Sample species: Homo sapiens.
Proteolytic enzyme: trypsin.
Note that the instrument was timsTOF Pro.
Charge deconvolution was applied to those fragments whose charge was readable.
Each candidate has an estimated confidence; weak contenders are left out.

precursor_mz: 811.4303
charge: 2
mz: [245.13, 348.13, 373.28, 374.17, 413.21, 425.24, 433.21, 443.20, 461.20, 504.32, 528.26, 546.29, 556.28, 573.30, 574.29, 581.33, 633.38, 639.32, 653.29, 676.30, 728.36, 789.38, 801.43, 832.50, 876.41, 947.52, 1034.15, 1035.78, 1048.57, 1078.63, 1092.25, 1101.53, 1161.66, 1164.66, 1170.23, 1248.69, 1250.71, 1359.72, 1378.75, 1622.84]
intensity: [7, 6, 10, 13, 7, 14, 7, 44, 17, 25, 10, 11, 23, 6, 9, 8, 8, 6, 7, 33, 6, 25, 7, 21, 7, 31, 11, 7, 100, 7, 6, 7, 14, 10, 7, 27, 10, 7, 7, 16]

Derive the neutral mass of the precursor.
By the relation M = (m/z − 1.00728) × 2, M is 1620.846 Da.

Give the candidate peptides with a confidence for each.
- LMESITDSLQMLIK (high, 99%)

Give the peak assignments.
b(2) at 245.13; y(3) at 373.28; b(3) at 374.17; a(4) at 433.21; b(4)-H2O at 443.20; b(4) at 461.20; y(4) at 504.32; a(5) at 546.29; b(5)-H2O at 556.28; b(5) at 574.29; y(10)(2+) at 581.33; y(7) at 832.50; y(8) at 947.52; y(9) at 1048.57; b(10)-NH3 at 1101.53; y(10) at 1161.66; y(11) at 1248.69; y(12)-H2O at 1359.72

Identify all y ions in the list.
y3, y4, y7, y8, y9, y10 and y11.